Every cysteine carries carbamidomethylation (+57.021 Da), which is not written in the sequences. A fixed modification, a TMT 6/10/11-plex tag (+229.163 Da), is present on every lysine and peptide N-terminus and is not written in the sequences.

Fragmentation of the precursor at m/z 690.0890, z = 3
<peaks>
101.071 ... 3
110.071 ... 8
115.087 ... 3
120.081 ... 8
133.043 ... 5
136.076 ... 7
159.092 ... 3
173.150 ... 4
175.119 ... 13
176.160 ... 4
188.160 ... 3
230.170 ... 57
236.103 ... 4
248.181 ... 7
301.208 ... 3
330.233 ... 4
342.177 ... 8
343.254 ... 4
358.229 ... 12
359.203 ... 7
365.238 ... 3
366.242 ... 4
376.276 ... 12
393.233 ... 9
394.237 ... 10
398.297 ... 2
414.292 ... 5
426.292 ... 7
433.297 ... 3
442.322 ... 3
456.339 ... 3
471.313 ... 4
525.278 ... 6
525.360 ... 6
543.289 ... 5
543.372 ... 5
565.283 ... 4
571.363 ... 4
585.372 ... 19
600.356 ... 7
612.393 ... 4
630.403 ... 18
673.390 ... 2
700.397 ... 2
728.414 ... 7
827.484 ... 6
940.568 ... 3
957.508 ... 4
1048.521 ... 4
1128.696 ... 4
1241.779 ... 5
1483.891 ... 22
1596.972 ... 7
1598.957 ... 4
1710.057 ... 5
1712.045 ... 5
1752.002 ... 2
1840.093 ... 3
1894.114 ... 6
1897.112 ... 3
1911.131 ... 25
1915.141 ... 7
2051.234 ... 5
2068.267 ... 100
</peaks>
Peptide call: QLEQVIAKDLLPSR
Conf.: 99%
Other possibilities: none in contention
Explained intensity: 55% | Bond coverage: 11 of 13 | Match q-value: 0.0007 | Source protein: Fibrinogen alpha chain (FGA, P02671) | Precursor neutral mass: 2067.245 Da | Stretches of unproven order: A7-K8, P12-S13
Assignments: 175.12 y(1); 359.20 y(3); 585.37 y(5); 700.40 y(6); 1128.70 y(8); 1241.78 y(9); 358.23 b(1); 471.31 b(2); 600.36 b(3); 728.41 b(4); 827.48 b(5); 940.57 b(6); 1483.89 b(9); 1596.97 b(10); 1710.06 b(11); 342.18 y(3)-NH3; 612.39 y(9)-H2O 2+; 330.23 a(1); 2068.27 prec; 101.07 imm(Q); 230.17 tag ion

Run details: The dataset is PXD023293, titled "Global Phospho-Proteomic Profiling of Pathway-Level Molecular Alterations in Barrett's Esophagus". Organism(s): Homo sapiens. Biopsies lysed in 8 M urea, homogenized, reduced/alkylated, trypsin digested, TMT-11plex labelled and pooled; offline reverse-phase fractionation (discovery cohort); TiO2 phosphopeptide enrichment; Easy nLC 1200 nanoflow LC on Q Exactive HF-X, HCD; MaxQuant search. Experimental condition: material: esophageal biopsy; multiplexed: Barrett's esophagus, paired adjacent normal and non-Barrett's control biopsies. Cleaved with trypsin. The peptides were measured on Q Exactive HF-X. Fragment peaks have been charge-reduced to 1+ wherever their charge could be determined.